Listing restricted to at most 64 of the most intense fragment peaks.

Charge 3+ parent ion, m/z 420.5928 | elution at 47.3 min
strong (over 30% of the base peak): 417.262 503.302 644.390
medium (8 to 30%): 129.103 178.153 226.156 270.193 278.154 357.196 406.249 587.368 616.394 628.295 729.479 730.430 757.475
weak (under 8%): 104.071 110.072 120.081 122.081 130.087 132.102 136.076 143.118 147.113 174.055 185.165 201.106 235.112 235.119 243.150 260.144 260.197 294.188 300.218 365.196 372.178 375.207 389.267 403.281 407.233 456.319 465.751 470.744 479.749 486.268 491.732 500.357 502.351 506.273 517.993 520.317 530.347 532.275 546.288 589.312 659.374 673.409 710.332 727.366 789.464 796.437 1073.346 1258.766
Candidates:
1. RLFIGGIPKMK - near certain
Modifications: none; Formula: C59H102N16O12S; Monoisotopic mass: 1258.7584 Da; Explained intensity: 78%; Backbone bonds with an ion: 9 of 10; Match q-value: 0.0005; Protein: RNA-binding protein 47 (RBM47, A0AV96); Location: 152-162; Taxon: Homo sapiens; Residues the ladder does not order: R1-L2
Peak identities:
644.390 b6
503.302 y4
417.262 b3
129.103 y1-H2O
226.156 internal PK
730.430 y7
616.394 a6
729.479 a7
587.368 b5
757.475 b7
278.154 y2
357.196 internal PKM
406.249 y3
270.193 b2
389.267 a3
120.081 F immonium
294.188 b5(2+)
530.347 b4
147.113 y1
673.409 y6
502.351 a4
375.207 internal FIGG
130.087 y1-NH3
260.144 y2-H2O

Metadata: Sample source (organism): Homo sapiens. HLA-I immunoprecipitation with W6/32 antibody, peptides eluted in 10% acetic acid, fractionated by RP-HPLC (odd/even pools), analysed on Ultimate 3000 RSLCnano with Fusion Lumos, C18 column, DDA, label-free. Proteolytic digestion was not part of the sample preparation.